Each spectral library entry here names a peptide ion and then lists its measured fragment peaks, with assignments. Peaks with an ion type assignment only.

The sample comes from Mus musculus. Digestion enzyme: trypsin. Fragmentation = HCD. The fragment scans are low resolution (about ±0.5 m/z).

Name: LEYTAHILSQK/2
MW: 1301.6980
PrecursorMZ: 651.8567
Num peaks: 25
129.12 32 y1-H2O
136.05 37 imm Y
147.14 27 y1
215.17 84 a2
243.15 100 b2
258.16 19 y2-NH3
275.16 14 y2
362.22 36 y3
398.84 13 y7^2
449.37 23 y8^2
475.29 36 y4
531.00 98 y9^2
588.38 32 y5
595.28 24 y10^2
715.34 21 b6
725.42 46 y6
726.43 18 y6 isotope
796.47 36 y7
797.45 23 y7 isotope
828.49 23 b7
897.53 59 y8
898.52 34 y8 isotope
941.55 17 b8
1060.56 78 y9
1061.58 53 y9 isotope
Est. probability: 99%

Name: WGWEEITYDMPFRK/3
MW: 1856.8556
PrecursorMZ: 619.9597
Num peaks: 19
130.10 41 y1-NH3
136.10 36 imm Y
159.03 100 imm W
244.08 29 b2
339.78 19 y5^2
529.45 25 y8^2
547.35 80 y4
548.23 26 y4 isotope
650.51 31 y10^2
678.43 57 y5
714.97 59 y11^2
793.41 48 y6
794.42 28 y6 isotope
807.75 13 y12^2
836.30 16 y13^2
956.43 39 y7
957.52 16 y7 isotope
1057.52 45 y8
1058.47 29 y8 isotope
Est. probability: 99%

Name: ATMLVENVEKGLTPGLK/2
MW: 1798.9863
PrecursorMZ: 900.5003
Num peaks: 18
286.05 51 b3-H2O
304.13 42 b3
389.19 25 a4
414.22 100 y4
417.15 47 b4
634.01 23 y12-H2O^2
643.15 28 y12^2 or b12^2
685.45 61 y7
692.52 30 y13^2
749.19 30 y14^2
814.49 51 y15^2
891.75 48 precursor-H2O^2
942.61 31 y9
970.45 24 b9-NH3
1155.61 37 y11
1284.69 69 y12
1383.74 38 y13
1384.81 24 y13 isotope
Est. probability: 99%

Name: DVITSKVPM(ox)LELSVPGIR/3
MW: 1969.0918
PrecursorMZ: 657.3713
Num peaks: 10
175.03 41 y1
187.09 100 a2
215.11 54 b2
442.21 88 y4
628.37 72 y6
651.43 45 precursor-H2O^3
741.50 46 y7
771.55 41 y14^2
822.05 45 y15^2
1227.62 38 y11
Est. probability: 99%